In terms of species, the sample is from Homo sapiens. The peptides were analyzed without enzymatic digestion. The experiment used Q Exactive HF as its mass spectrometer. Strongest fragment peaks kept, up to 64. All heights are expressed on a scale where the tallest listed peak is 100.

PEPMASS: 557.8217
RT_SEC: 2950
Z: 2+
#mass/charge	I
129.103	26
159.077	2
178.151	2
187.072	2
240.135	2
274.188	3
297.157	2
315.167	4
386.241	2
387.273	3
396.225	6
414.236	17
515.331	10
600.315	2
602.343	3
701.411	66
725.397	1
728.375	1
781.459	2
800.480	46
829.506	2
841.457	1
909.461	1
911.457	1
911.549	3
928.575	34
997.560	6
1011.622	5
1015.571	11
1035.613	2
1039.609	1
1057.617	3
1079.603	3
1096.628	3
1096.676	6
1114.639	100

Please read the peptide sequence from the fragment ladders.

With a charge of 2+, the precursor at m/z 557.8217 amounts to 1113.629 Da as a neutral molecule.

y series, read from the C-terminus, starting from water plus a proton (19.018):
y2 274.188: +255.170 = a gap that may be R + V (this step gives no order)
y3 387.273: +113.085 = L/I
y4 515.331: +128.058 = Q
y5 701.411: +186.080 = W
y6 800.480: +99.069 = V
y7 928.575: +128.095 = K
y8 1057.617: +129.042 = E
From the last y ion to the intact peptide (MH+): 57.02 = G

b-ion series, N-terminus onward, starting at 1.007 (a proton):
b 187.072: +186.065 = a gap that may be W, or A + D, or E + G (this step gives no order)
b 315.167: +128.095 = K
b 414.236: +99.069 = V
b 600.315: +186.079 = W
b 728.375: +128.060 = Q
b 841.457: +113.082 = L/I
b 997.560: +156.103 = R
From the last b ion to the whole peptide (MH+, less water): 99.07 = V

The peptide in the match is GEKVWQIRV, at 1113.629 Da by calculation. The mass differences alone cannot distinguish L from I.

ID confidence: high
Annotation:
274.188  y2
387.273  y3
515.331  y4
701.411  y5
800.480  y6
928.575  y7
1057.617  y8
187.072  b2
315.167  b3
414.236  b4
600.315  b5
728.375  b6
841.457  b7
997.560  b8
911.549  y7-NH3
1039.609  y8-H2O
297.157  b3-H2O
396.225  b4-H2O
159.077  a2
386.241  a4
1114.639  precursor